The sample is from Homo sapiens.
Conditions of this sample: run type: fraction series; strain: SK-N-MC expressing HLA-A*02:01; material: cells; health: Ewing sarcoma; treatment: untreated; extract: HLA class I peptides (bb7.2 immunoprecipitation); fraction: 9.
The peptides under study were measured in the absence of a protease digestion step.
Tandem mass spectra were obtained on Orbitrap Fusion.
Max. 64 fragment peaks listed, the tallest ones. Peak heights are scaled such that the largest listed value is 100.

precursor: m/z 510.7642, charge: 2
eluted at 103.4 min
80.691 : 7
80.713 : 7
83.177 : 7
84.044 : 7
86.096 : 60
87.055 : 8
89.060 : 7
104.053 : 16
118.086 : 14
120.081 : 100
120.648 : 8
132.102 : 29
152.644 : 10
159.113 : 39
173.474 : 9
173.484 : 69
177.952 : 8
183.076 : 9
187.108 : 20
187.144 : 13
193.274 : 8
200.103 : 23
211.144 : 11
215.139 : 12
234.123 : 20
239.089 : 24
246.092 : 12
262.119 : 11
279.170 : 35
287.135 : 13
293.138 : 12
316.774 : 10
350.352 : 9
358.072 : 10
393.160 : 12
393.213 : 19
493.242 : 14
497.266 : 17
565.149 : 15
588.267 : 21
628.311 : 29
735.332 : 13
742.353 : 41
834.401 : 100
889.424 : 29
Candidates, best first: {"AQSPLMNFL": "near certain"}
Molecular formula: C46H73N11O13S
Calculated monoisotopic mass: 1019.5110 Da
Share of listed intensity explained: 52%
Source protein: B-cell lymphoma/leukemia 11B (BCL11B, Q9C0K0)
Location: 275-283
Protein's organism: Homo sapiens
Precursor neutral mass: 1019.514 Da
Fragment ions:
- 84.044: Q-NH3 immonium
- 86.096: L/I immonium
- 87.055: N immonium
- 104.053: M immonium
- 120.081: F immonium
- 132.102: y1
- 183.076: b2-NH3
- 200.103: b2
- 211.144: internal-PL
- 234.123: internal-NF-CO
- 246.092: internal-MN
- 262.119: internal-NF
- 279.170: y2
- 287.135: b3
- 393.160: internal-MNF
- 393.213: y3
- 497.266: b5
- 628.311: b6
- 742.353: b7
- 889.424: b8